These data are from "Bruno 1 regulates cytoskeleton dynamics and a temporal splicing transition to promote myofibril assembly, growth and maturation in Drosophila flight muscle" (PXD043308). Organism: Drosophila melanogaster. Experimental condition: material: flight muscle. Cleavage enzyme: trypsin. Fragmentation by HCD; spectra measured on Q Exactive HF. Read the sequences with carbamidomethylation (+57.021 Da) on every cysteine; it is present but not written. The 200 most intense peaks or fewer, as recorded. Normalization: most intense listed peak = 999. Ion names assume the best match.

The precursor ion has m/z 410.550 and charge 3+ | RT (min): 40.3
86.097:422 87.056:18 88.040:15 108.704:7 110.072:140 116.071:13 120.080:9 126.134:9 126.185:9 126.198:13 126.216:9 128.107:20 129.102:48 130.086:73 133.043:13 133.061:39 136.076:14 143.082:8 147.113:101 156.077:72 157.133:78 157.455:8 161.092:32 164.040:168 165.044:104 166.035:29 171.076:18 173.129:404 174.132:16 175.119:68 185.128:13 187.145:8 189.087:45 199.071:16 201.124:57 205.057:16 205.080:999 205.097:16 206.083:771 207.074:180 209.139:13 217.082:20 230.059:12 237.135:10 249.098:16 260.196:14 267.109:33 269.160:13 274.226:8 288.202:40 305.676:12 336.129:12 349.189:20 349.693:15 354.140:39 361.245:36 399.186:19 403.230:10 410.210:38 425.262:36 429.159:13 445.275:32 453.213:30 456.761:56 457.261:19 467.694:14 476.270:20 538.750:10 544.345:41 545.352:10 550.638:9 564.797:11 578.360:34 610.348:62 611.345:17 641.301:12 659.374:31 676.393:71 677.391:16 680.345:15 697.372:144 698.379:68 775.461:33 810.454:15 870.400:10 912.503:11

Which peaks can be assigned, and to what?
[(86.097, "imm. L/I"), (88.040, "imm. D"), (110.072, "imm. H"), (129.102, "y1-H2O"), (130.086, "y1-NH3"), (147.113, "y1"), (161.092, "a2"), (171.076, "b2-H2O"), (189.087, "b2"), (260.196, "y2"), (336.129, "internal SEH-H2O"), (354.140, "internal SEH"), (361.245, "y3"), (456.761, "y8 2+"), (457.261, "y8 2+ isotope"), (476.270, "y4"), (564.797, "y10 2+"), (676.393, "y6"), (677.391, "y6 isotope"), (775.461, "y7"), (912.503, "y8")]

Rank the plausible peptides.
* TSEHVSLDTIK (near certain, 99%)

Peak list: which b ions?
b2.

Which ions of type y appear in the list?
y1, y2, y3, y4, y6, y7, y8 and y10.

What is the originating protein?
Complex I assembly factor TIMMDC1, mitochondrial (Timmdc1, P81928), residues 251 to 261.